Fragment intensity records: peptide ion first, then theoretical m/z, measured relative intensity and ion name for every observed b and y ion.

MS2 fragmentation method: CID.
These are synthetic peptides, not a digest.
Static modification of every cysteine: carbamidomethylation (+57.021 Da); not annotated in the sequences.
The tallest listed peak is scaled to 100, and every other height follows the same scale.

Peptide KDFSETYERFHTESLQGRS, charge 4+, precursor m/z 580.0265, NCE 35
196.102 1 b3^2
224.119 1 y4^2
244.129 1 b2
262.151 1 y2
280.661 2 y5^2
304.140 1 b5^2
319.172 8 y3
324.177 1 y6^2
386.180 1 b9^3
387.860 1 y10^3
391.198 1 b3
436.195 1 b7^2
439.222 4 y8^2
447.231 20 y4
478.230 1 b4
480.890 1 b11^3
500.717 3 b8^2
507.752 2 y9^2
514.572 8 b12^3
537.262 4 y13^3
560.315 10 y5
581.286 1 y10^2
586.597 2 b14^3
607.272 3 b5
613.959 1 y15^3
624.292 5 b15^3
642.970 6 y16^3
647.347 30 y6
652.301 2 b10^2
659.337 2 y11^2
666.978 5 b16^3
685.985 9 b17^3
708.320 3 b6
720.831 20 b11^2
730.335 100 y18^3
738.019 3 b18^3
771.355 3 b12^2
776.390 8 y7
805.390 6 y13^2
835.876 5 b13^2
855.913 4 y14^2
871.383 5 b7
877.437 3 y8
879.392 3 b14^2
920.435 3 y15^2
935.934 3 b15^2
963.951 4 y16^2
1000.426 1 b8
1014.496 1 y9
1028.474 1 b17^2
1037.485 1 y17^2
1156.527 1 b9
1161.565 1 y10
1303.595 1 b10
1440.654 1 b11

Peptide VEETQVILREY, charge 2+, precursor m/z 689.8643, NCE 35
229.118 7 b2
311.124 12 y2
347.200 1 y5^2
358.161 6 b3
459.209 6 b4
467.225 94 y3
511.287 1 y8^2
534.806 64 b9^2
580.309 64 y4
587.267 14 b5
599.327 100 b10^2
640.330 5 y10^2
686.336 1 b6
693.393 5 y5
792.461 24 y6
799.420 36 b7
912.504 50 b8
920.520 11 y7
1021.568 10 y8
1068.605 66 b9
1150.610 11 y9
1197.647 11 b10
1279.653 1 y10

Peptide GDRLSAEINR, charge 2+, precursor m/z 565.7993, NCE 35
173.056 1 b2
175.119 3 y1
265.140 1 b5^2
289.162 1 y2
329.157 6 b3
365.180 1 b7^2
402.246 17 y3
421.722 1 b8^2
442.241 1 b4
478.743 1 b9^2
479.775 100 y8^2
529.273 1 b5
531.289 5 y4
537.289 2 y9^2
600.310 3 b6
602.326 6 y5
689.358 16 y6
729.353 22 b7
802.442 16 y7
842.437 7 b8
956.480 10 b9
958.543 1 y8

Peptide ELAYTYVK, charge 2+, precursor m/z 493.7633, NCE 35
147.113 4 y1
243.134 3 b2
246.181 4 y2
255.650 1 y4^2
314.171 1 b3
337.181 1 y5^2
372.700 10 y6^2
409.245 19 y3
429.242 1 y7^2
510.292 100 y4
578.282 1 b5
673.356 27 y5
741.345 1 b6
744.393 19 y6
840.414 1 b7
857.477 1 y7